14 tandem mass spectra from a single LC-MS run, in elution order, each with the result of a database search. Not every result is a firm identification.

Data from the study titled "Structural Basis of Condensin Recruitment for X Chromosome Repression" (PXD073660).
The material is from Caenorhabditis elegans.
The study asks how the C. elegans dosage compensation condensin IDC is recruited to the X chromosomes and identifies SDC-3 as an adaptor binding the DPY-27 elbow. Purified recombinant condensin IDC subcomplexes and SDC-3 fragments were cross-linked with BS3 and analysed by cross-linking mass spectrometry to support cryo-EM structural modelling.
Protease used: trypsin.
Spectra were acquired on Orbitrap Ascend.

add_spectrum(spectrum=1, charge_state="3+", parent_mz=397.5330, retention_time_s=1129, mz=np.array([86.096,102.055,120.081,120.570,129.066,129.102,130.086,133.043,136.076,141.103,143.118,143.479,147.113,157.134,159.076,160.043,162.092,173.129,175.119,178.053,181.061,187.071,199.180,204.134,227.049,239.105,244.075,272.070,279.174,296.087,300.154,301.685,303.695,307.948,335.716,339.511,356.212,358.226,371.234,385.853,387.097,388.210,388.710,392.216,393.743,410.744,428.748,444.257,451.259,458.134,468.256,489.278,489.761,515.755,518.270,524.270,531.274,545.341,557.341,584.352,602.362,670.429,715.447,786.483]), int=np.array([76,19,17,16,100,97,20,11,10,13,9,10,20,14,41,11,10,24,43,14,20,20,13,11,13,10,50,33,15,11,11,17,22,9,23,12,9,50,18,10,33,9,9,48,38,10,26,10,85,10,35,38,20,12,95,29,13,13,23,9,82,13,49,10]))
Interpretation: EC[+57.0215]DALIRE[+57.0215]K
Confidence in the match: medium, 75%
Competing matches: something else - very low, 25%
What each peak is: 86.096 imm. L/I; 102.055 a1; 129.102 y1-18; 130.086 y1-17; 133.043 imm. C(cam); 147.113 y1; 272.070 b2-18; 300.154 int. DAL; 301.685 y4^2; 358.226 y5^2; 387.097 b3-18; 393.743 y6^2; 451.259 y7^2; 458.134 b4-18; 489.278 y3; 531.274 y8^2; 584.352 y4-18; 602.362 y4; 715.447 y5; 786.483 y6

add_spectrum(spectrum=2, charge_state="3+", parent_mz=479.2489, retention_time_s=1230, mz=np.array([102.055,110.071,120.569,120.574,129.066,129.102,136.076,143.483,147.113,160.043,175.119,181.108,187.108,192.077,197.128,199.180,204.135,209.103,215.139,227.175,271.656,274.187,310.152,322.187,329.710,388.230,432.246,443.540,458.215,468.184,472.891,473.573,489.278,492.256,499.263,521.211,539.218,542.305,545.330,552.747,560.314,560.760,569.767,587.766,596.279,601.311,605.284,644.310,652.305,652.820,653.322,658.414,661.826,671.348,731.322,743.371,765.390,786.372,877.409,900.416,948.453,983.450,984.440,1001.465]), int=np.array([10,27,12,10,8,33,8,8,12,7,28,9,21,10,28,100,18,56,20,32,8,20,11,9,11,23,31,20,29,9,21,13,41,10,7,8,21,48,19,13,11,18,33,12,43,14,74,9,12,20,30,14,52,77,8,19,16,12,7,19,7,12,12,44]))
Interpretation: unknown

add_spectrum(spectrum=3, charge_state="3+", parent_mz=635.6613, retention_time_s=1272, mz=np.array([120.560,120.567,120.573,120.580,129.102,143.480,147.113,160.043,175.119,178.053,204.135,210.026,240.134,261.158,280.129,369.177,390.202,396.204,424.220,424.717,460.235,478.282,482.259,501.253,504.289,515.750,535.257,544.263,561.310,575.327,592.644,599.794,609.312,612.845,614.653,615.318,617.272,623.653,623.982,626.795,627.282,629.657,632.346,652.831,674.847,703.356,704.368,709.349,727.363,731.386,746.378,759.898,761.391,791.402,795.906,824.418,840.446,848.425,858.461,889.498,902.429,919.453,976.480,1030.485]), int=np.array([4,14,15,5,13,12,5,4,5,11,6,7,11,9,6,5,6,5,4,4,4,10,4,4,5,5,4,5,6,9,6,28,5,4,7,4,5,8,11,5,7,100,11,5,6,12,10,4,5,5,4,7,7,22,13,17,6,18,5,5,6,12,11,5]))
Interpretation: unassigned

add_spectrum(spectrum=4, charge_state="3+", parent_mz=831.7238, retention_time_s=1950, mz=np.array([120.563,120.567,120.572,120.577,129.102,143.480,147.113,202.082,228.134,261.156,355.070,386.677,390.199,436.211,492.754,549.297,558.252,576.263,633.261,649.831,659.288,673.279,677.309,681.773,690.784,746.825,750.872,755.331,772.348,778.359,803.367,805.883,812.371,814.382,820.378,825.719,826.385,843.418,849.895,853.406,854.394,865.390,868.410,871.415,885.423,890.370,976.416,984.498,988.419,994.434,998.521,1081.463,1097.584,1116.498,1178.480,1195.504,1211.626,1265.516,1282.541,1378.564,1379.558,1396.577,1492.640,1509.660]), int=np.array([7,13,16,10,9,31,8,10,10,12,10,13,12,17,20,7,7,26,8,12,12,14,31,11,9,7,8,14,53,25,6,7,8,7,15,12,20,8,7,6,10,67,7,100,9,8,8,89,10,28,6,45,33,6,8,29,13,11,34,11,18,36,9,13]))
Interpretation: [+26.0157]-SKDSNDVVILNSNSESTTGEENK
Confidence in the match: low, 55%
Competing matches: something else - low, 45%
What each peak is: 129.102 y1-18; 147.113 y1; 202.082 int. SN; 228.134 int. LN; 261.156 y2; 386.677 b7^2; 390.199 y3; 436.211 b8^2; 492.754 b9^2; 549.297 b10^2; 558.252 b5; 576.263 y5; 633.261 y12-17^2; 649.831 b12^2; 673.279 b6; 677.309 y6; 746.825 y14-17^2; 755.331 y14^2; 772.348 b7; 778.359 y7; 803.367 y15-17^2; 805.883 b15-18^2; 825.719 precursor-18^3; 843.418 a8; 849.895 b16-17^2; 853.406 b8-18; 854.394 b8-17; 865.390 y8; 871.415 b8; 976.416 y9-18; 984.498 b9; 994.434 y9; 1081.463 y10; 1097.584 b10; 1178.480 y11-17; 1195.504 y11; 1211.626 b11; 1265.516 y12-17; 1282.541 y12; 1378.564 y13-18; 1379.558 y13-17; 1396.577 y13; 1492.640 y14-17; 1509.660 y14

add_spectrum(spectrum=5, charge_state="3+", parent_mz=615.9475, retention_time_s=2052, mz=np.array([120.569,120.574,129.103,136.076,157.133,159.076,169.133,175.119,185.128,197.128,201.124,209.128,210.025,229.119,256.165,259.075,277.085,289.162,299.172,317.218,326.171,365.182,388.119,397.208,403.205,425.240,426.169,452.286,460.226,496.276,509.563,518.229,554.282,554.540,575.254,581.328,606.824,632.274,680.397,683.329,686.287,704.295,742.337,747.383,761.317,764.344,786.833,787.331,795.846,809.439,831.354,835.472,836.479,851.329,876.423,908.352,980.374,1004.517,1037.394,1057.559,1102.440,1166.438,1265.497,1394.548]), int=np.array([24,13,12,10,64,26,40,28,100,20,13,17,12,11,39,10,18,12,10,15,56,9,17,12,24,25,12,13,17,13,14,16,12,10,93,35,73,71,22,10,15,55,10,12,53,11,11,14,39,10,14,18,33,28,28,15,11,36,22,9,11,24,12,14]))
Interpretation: LAAPVEVEE[+57.0215]M[+15.9949]EGDNNR
Confidence in the match: medium, 70%
Competing matches: something else - very low, 30%
What each peak is: 157.133 a2; 169.133 int. PV-28; 175.119 y1; 185.128 b2; 197.128 int. PV; 201.124 int. VE-28; 229.119 int. VE; 256.165 b3; 259.075 int. M[+15.9949]E-18; 277.085 int. M[+15.9949]E; 289.162 y2; 326.171 int. PVE; 397.208 int. APVE; 403.205 y3; 425.240 int. PVEV; 426.169 y7^2; 452.286 b5; 518.229 y4; 554.282 int. PVEVE; 575.254 y5; 581.328 b6; 680.397 b7; 686.287 y6-18; 704.295 y6; 786.833 y13-18^2; 787.331 y13-17^2; 809.439 b8; 831.354 y14^2; 851.329 y7; 1037.394 y8; 1102.440 y9-64; 1166.438 y9; 1265.497 y10; 1394.548 y11

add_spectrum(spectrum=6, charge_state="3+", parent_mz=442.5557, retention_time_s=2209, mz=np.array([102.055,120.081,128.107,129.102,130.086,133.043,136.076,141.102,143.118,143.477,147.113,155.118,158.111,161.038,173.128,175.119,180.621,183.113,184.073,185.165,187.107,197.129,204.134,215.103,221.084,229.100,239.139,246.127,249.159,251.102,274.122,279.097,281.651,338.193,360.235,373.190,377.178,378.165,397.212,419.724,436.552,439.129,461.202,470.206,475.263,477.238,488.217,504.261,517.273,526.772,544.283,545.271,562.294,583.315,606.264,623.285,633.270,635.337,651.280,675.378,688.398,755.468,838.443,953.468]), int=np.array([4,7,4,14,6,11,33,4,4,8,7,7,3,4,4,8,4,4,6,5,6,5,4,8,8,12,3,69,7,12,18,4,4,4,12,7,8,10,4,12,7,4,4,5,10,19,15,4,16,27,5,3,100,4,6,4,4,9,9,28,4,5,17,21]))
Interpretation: unidentified

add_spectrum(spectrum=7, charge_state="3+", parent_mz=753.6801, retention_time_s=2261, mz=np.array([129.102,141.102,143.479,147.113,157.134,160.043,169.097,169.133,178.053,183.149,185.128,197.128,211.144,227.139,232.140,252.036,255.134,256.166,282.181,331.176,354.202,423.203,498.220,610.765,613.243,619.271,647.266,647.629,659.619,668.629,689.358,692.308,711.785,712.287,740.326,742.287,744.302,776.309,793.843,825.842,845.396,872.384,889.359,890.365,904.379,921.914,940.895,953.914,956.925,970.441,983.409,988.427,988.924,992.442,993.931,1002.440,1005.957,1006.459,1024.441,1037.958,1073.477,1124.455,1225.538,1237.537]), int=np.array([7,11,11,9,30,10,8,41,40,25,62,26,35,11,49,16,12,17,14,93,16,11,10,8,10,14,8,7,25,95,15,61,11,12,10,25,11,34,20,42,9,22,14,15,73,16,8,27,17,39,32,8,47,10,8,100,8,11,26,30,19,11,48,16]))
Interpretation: [+28.0313]-LAAPVEVEEM[+15.9949]EGDNNRNDGR
Confidence in the match: low, 40%
Competing matches: something else - low, 60%
What each peak is: 232.140 y2; 423.203 y7^2; 647.266 y11^2; 711.785 y12^2; 712.287 y12^2+i; 776.309 y13^2; 793.843 y14-64^2; 825.842 y14^2; 845.396 y7; 890.365 y15^2; 988.427 y17^2

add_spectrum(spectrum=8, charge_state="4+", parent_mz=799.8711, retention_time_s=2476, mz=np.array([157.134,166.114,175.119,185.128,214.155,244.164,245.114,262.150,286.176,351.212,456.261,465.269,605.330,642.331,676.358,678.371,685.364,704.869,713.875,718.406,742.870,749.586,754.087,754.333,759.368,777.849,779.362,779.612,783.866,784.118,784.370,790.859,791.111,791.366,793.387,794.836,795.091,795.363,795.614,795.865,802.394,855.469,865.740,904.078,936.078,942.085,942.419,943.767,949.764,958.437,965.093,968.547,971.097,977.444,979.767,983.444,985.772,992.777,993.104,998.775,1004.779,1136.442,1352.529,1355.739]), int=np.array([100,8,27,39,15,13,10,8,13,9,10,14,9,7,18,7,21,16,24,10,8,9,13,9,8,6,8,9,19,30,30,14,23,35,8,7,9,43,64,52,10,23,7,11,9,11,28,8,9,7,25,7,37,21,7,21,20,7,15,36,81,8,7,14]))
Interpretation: ALTSDDDRPYAD[+57.0215]TDSM[+15.9949]PEVDLDVDRRR
Confidence in the match: very low, 10%
Competing matches: ALTSDDDRPYADTD[+57.0215]SM[+15.9949]PEVDLDVDRRR - very low, 5%; ALTSD[+57.0215]DDRPYADTDSM[+15.9949]PEVDLDVDRRR - very low, 5%; ALTSDD[+57.0215]DRPYADTDSM[+15.9949]PEVDLDVDRRR - very low, 5%; something else - medium, 75%
Localization is not certain.
What each peak is for the first candidate: 157.134 a2; 166.114 y2^2; 175.119 y1; 185.128 b2; 244.164 y3^2; 286.176 b3; 351.212 y5^2; 456.261 y7-18^2; 465.269 y7^2; 676.358 y11-18^2; 685.364 y11^2; 783.866 precursor-64^4; 784.118 precursor-64^4+i; 784.370 precursor-64^4+2i; 793.387 y13-18^2; 795.363 precursor-18^4; 795.614 precursor-17^4; 795.865 precursor-17^4+i; 802.394 y13^2; 942.085 y23^3; 942.419 y23^3+i; 971.097 y24^3; 1004.779 y25^3

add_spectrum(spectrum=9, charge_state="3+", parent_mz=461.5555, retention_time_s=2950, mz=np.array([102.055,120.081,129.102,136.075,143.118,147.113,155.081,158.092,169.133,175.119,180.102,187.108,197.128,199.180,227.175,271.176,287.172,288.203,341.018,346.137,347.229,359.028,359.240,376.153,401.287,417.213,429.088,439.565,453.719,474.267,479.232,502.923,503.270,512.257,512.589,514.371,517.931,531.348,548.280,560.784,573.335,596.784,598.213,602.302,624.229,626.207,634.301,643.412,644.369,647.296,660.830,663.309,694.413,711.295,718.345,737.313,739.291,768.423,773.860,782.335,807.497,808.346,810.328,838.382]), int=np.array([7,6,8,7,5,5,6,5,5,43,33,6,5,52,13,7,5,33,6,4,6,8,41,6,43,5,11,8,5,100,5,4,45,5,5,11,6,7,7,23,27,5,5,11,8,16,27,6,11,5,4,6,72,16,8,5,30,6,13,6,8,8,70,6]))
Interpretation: LM[+15.9949]DPELAVDALR + an aluminium ion in place of three protons (+23.958 Da) (site open)
Confidence in the match: fairly high, 85%
Competing matches: LMDP[+15.9949]ELAVDALR with an aluminium ion in place of three protons (+23.958 Da); the site is not settled - very low, 5%
Localization is not certain.
Protein's organism: Caenorhabditis elegans
What each peak is for the first candidate: 102.055 imm. E; 158.092 y1-17; 175.119 y1; 197.128 b2-64; 271.176 y2-17; 287.172 y5^2; 288.203 y2; 359.240 y3; 474.267 y4; 573.335 y5; 598.213 a5; 626.207 b5; 644.369 y6; 711.295 a6; 739.291 b6; 782.335 a7; 810.328 b7

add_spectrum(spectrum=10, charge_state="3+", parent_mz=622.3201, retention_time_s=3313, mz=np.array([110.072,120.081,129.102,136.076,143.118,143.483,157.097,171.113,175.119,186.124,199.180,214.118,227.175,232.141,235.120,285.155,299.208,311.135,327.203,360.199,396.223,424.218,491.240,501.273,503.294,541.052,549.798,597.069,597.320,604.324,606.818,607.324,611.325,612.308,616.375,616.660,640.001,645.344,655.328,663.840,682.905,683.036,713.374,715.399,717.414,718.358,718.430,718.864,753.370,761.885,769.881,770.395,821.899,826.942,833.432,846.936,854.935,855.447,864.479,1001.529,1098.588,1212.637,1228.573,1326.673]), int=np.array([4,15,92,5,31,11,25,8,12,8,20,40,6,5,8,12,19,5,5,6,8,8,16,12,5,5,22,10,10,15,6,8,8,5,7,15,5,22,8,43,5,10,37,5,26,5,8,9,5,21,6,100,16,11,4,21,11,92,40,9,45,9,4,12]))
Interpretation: GVGLNVN[-17.0265]NP[+15.9949]HFLIMQGR
Confidence in the match: low, 40%
Competing matches: something else - low, 60%
What each peak is: 110.072 imm. H; 120.081 imm. F; 129.102 a2; 157.097 b2; 175.119 y1; 186.124 a3; 214.118 b3; 232.141 y2; 285.155 int. GLN; 299.208 a4; 311.135 int. NVN[-17.0265]; 327.203 b4; 360.199 y3; 424.218 b5-17; 491.240 y4; 501.273 y8^2; 604.324 y5; 717.414 y6; 769.881 y13^2; 854.935 y15^2; 864.479 y7; 1001.529 y8

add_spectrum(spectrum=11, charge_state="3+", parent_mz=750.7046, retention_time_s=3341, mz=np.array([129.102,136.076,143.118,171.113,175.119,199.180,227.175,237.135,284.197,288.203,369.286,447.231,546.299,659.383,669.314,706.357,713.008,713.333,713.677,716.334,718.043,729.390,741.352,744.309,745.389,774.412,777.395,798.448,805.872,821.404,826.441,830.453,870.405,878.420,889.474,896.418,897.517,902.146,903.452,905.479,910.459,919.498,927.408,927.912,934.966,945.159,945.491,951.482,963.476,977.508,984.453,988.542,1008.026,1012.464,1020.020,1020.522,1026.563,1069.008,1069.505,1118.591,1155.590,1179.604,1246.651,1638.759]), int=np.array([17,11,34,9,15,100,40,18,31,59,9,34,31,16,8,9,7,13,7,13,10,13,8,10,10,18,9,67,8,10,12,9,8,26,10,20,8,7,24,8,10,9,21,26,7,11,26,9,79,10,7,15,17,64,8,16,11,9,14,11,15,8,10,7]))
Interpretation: ILGLNEDEIEEVPS[+79.9663]KTDLR
Confidence in the match: low, 55%
Competing matches: ILGLNEDEIEEVPSKT[+79.9663]DLR - low, 40%
Localization is not certain.
Protein's organism: Caenorhabditis elegans
What each peak is for the first candidate: 143.118 int. LG-28; 171.113 int. LG; 175.119 y1; 199.180 a2; 227.175 b2; 284.197 b3; 288.203 y2; 713.008 y18^3; 718.043 precursor-98^3; 798.448 y7-98; 805.872 y13^2; 821.404 y14-98^2; 878.420 y7-18; 896.418 y7; 897.517 y8-98; 927.408 y15^2; 927.912 y15^2+i; 934.966 y16-98^2; 963.476 y17-98^2; 1012.464 y17^2; 1020.020 y18-98^2; 1020.522 y18-98^2+i; 1026.563 y9-98; 1069.008 y18^2; 1069.505 y18^2+i; 1155.590 y10-98

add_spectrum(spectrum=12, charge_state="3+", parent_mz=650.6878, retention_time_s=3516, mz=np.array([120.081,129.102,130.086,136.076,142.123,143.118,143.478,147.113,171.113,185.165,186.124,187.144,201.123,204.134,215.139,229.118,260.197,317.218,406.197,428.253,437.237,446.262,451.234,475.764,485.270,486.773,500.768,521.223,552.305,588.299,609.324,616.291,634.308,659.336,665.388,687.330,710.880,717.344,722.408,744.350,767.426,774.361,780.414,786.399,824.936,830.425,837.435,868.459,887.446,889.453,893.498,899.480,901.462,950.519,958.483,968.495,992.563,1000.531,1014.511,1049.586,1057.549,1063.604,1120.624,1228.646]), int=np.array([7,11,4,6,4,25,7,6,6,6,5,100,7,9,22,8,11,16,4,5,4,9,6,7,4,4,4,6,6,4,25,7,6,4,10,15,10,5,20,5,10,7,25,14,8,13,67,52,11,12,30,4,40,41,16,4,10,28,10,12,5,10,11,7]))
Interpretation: TISDKDGIAVIDLYE[+57.0215]LK
Confidence in the match: medium, 65%
Competing matches: something else - very low, 35%
What each peak is: 129.102 y1-18; 130.086 y1-17; 136.076 imm. Y; 143.118 int. GI-28; 147.113 y1; 171.113 int. GI; 187.144 a2; 201.123 int. IS; 215.139 b2; 229.118 int. ID; 260.197 y2; 428.253 y3-18; 446.262 y3; 451.234 b9^2; 475.764 y7^2; 500.768 b10^2; 552.305 y9-17^2; 609.324 y4; 717.344 b7; 722.408 y5; 767.426 y13^2; 824.936 y14^2; 830.425 b8; 837.435 y6; 868.459 y15^2; 901.462 b9; 950.519 y7; 1000.531 b10; 1049.586 y8; 1120.624 y9; 1228.646 b12

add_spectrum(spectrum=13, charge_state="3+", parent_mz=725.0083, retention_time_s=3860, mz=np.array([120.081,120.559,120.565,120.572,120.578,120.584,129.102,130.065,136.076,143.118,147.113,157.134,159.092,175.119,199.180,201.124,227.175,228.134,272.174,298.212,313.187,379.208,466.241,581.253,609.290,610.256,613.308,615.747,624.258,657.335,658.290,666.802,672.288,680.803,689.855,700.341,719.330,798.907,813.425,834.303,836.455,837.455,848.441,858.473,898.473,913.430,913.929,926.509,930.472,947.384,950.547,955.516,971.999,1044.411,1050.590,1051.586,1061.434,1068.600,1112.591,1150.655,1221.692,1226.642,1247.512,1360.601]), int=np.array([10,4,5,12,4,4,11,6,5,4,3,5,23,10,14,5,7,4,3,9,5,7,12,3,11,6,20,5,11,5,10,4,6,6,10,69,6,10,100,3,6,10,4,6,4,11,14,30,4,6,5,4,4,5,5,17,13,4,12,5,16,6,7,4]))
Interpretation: GNK[+57.0215]DSDC[+57.0215]LNWLLSFSGFR
Confidence in the match: very low, 35%
Competing matches: GNKD[+57.0215]SDC[+57.0215]LNWLLSFSGFR - very low, 15%; GNKDSD[+57.0215]C[+57.0215]LNWLLSFSGFR - very low, 15%; [+57.0215]-GNKDSDC[+57.0215]LNWLLSFSGFR - very low, 10%; something else - very low, 25%
Localization is not certain.
What each peak is for the first candidate: 120.081 imm. F; 159.092 imm. W; 175.119 y1; 199.180 int. LL-28; 201.124 int. LS; 227.175 int. LL; 228.134 int. LN; 379.208 y3; 466.241 y4; 613.308 y5; 615.747 b10-17^2; 624.258 b10^2; 672.288 b11-17^2; 680.803 b11^2; 700.341 y6; 719.330 precursor-17^3; 813.425 y7; 834.303 b7; 926.509 y8; 947.384 b8; 1044.411 b9-17; 1061.434 b9; 1112.591 y9; 1226.642 y10; 1247.512 b10; 1360.601 b11

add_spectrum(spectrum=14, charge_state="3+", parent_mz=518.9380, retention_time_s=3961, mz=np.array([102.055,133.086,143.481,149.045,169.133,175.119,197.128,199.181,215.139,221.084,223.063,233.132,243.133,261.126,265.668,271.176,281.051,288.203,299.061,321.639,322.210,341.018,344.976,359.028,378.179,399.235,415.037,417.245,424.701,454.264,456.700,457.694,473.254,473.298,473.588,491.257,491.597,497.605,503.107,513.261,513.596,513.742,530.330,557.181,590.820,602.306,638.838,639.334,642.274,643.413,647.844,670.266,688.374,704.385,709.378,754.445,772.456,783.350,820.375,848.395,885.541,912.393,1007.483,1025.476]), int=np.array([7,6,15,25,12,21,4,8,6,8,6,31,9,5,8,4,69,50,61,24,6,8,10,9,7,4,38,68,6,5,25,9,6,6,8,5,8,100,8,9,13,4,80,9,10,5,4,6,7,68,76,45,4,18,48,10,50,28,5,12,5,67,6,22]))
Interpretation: none found